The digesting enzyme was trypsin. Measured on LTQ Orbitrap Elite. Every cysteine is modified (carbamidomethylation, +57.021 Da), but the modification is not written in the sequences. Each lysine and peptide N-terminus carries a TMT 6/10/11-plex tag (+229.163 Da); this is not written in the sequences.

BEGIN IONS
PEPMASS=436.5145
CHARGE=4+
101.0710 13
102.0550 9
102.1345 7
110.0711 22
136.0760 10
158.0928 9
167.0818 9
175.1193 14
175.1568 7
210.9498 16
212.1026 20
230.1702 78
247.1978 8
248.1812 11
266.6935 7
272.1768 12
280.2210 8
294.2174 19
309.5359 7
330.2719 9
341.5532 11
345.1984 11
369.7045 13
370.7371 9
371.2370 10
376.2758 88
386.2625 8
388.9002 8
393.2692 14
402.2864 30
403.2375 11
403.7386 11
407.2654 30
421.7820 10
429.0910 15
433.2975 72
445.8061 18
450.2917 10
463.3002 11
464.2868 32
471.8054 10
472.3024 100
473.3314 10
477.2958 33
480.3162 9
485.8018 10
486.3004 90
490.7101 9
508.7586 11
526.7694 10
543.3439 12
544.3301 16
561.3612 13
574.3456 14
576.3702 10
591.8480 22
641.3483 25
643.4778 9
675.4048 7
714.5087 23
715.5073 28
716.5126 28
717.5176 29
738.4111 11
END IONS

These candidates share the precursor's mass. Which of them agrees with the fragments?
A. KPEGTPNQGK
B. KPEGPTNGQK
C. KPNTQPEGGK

Option A: KPEGTPNQGK. b and y ions matched in the spectrum: 8 for A, 6 for B and 4 for C.

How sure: almost certain, 99%
Annotated peaks:
y1: 376.28
y2: 433.30
y3: 561.36
y4: 675.40
b1^2: 294.22
b3^2: 407.27
b5^2: 486.30
b7^2: 591.85
y3-H2O: 543.34
y3-NH3: 544.33
b5-H2O^2: 477.30
immonium Q: 101.07
immonium E: 102.06
cleaved tag: 230.17